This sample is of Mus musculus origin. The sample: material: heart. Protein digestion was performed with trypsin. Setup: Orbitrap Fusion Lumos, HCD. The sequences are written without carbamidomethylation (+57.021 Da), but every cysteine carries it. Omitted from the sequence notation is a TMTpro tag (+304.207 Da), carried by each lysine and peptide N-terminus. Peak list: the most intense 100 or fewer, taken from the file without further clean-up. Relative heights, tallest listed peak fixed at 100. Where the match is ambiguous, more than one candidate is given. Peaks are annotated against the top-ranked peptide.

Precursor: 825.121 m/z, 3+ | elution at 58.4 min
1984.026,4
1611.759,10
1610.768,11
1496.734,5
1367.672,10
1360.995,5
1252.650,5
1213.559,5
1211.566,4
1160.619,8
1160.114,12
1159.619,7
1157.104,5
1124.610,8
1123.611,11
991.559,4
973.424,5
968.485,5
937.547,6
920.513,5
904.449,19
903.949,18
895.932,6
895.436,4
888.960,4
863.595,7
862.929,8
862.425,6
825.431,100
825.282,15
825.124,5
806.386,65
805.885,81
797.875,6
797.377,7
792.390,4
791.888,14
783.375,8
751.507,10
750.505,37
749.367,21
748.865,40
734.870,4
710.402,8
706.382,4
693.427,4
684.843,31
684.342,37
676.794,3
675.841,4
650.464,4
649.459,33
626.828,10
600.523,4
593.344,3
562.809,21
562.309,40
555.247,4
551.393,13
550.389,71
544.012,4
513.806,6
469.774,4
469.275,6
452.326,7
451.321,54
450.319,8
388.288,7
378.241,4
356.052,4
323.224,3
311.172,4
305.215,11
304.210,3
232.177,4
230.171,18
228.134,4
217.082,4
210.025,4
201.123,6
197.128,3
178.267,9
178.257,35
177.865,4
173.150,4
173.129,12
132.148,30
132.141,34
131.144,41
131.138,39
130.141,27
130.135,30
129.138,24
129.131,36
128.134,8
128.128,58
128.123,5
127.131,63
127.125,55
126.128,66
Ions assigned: 126.128 reporter, 127.125 reporter, 127.131 reporter, 128.123 reporter, 128.128 reporter, 128.134 reporter, 129.131 reporter, 129.138 reporter, 130.135 reporter, 130.141 reporter, 131.138 reporter, 131.144 reporter, 132.141 reporter, 132.148 reporter, 173.129 int(VT-CO), 201.123 int(VT), 228.134 int(NI), 305.215 intact tag, 451.321 y1, 452.326 y1 isotope, 469.275 b5++, 469.774 b5++ isotope, 550.389 y2, 551.393 y2 isotope, 562.309 b7++, 562.809 b7++ isotope, 626.828 b8++, 649.459 y3, 650.464 y3 isotope, 684.342 b9++, 684.843 b9++ isotope, 748.865 b10++, 749.367 b10++ isotope, 750.505 y4, 751.507 y4 isotope, 797.377 b11-NH3++, 797.875 b11-NH3++ isotope, 805.885 b11++, 806.386 b11++ isotope, 825.124 parent+++, 862.425 b12++, 862.929 b12++ isotope, 863.595 y5, 903.949 b13-H2O++, 904.449 b13-H2O++ isotope, 920.513 b5-NH3, 937.547 b5, 991.559 b6-NH3, 1123.611 b7, 1124.610 b7 isotope, 1252.650 b8, 1367.672 b9, 1496.734 b10, 1610.768 b11, 1611.759 b11 isotope
Likeliest peptide: RVTFEADEN(deam)ENITVVK (prob. 99%)
Matched intensity: 77%
Backbone bonds with an ion: 10 of 15
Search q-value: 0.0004
Source protein: MICOS complex subunit Mic19 (Chchd3, Q9CRB9)
Measured neutral mass: 2472.341 Da
Stretches of unproven order: R1-E5, A6-D7